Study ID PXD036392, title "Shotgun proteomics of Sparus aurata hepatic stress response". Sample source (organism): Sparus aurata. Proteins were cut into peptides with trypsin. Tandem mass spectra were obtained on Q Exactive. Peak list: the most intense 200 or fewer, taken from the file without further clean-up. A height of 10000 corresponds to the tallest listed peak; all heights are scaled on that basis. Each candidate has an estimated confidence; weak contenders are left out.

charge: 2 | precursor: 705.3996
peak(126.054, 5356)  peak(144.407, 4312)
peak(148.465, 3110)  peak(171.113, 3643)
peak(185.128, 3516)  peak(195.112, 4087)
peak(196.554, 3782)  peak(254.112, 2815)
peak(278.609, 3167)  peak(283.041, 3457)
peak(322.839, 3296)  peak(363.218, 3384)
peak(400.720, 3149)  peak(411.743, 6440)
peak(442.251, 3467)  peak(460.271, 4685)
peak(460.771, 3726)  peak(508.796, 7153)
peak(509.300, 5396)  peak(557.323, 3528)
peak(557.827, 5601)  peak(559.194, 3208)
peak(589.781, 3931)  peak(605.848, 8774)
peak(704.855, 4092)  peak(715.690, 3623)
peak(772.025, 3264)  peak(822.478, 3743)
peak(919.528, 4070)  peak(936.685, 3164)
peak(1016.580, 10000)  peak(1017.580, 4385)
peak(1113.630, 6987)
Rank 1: AGAPPPPPPPSAVVR
Confidence in the match: 90%
Chemical formula: C65H104N18O17
Mass error: +1.4 ppm
Matched intensity: 55%
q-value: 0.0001
Protein's organism: Sparus aurata
Order taken from the database: A1-A3, P9-R15
Assigned peaks:
1016.580	y10
605.848	y12 2+
508.796	y10 2+
1113.630	y11
411.743	y8 2+
509.300	y10 2+ isotope
460.271	y9 2+
1017.580	y10 isotope
195.112	internal PP
919.528	y9
822.478	y8
460.771	y9 2+ isotope
171.113	internal AV
557.323	y11 2+
363.218	y7 2+